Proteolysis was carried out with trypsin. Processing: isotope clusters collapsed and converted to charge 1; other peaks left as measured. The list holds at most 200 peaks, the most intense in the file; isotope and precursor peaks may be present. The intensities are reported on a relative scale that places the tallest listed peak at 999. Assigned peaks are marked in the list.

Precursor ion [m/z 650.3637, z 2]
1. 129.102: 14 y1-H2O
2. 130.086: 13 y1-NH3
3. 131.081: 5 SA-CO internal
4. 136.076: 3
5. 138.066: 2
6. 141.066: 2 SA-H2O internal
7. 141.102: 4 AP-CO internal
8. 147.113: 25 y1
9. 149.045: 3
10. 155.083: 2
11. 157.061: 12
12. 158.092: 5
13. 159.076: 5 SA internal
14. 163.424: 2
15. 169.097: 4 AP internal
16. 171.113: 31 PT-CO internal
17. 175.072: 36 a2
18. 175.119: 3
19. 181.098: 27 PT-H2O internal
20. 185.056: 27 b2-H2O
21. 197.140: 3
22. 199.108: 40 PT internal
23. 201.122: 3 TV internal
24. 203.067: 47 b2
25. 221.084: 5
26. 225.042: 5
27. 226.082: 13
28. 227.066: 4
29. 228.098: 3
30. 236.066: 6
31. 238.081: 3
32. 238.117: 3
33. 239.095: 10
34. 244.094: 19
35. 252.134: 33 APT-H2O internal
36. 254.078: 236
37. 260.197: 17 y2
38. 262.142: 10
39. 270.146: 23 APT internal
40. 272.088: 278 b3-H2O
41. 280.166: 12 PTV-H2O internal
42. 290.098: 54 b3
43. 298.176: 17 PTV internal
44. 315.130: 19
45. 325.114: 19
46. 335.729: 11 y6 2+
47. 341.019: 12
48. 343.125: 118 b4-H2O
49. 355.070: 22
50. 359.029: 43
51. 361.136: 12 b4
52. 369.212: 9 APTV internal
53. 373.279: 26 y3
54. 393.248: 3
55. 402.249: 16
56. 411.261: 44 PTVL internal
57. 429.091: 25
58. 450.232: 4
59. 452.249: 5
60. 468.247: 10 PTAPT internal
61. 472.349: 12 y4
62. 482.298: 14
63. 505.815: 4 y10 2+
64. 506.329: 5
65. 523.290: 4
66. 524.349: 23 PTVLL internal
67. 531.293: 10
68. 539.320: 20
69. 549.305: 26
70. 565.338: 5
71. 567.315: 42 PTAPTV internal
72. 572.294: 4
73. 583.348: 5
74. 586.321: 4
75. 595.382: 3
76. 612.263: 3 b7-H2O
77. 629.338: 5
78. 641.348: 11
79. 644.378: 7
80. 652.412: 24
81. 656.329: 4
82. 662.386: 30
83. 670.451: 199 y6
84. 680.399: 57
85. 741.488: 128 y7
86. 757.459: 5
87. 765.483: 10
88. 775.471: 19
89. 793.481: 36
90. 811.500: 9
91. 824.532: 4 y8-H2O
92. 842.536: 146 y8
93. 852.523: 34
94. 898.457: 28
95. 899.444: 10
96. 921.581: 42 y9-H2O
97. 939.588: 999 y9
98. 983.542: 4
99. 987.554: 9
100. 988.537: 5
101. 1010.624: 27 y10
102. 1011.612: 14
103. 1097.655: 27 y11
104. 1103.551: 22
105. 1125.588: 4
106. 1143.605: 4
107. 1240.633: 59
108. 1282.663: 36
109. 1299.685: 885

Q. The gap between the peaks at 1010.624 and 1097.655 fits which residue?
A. Peak-to-peak difference 87.031; matches serine (S), residue mass 87.032.

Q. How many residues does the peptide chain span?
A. Residue count: 13.

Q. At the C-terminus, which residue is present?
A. That is lysine (K).

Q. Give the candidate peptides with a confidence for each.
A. DSSAPTAPTVLLK (confidence 99%)